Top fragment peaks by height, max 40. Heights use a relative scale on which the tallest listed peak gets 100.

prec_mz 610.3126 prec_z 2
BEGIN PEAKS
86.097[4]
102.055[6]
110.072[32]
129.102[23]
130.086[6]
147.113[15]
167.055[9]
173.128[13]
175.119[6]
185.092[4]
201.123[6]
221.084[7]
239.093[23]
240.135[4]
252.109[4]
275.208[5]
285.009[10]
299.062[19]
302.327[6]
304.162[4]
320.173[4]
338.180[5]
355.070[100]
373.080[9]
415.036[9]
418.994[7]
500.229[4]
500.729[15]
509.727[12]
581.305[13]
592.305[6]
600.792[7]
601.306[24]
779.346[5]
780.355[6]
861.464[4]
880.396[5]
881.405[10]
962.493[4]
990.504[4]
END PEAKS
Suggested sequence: QTESEEQIKK
Probability correct: 90%
Calculated monoisotopic mass: 1218.6092 Da
Mass error: +1.2 ppm
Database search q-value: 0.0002
Neutral mass: 1218.611 Da
Order not shown by the fragments: Q1-T2, S4-I8
Identified fragments: imm L/I = 86.097; imm E = 102.055; y1-H2O+ = 129.102; y1-NH3+ = 130.086; y1+ = 147.113; y2+ = 275.208; precursor-H2O++ = 601.306; y7+ = 861.464; y8+ = 990.504

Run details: Organism: Giardia duodenalis assemblage B. Conditions of this sample: strain: WBC6; material: trophozoites; genotype: wild type (untransfected); medium: modified TYI-S-33. Proteolysis was carried out with trypsin. Acquired on Q Exactive HF with HCD.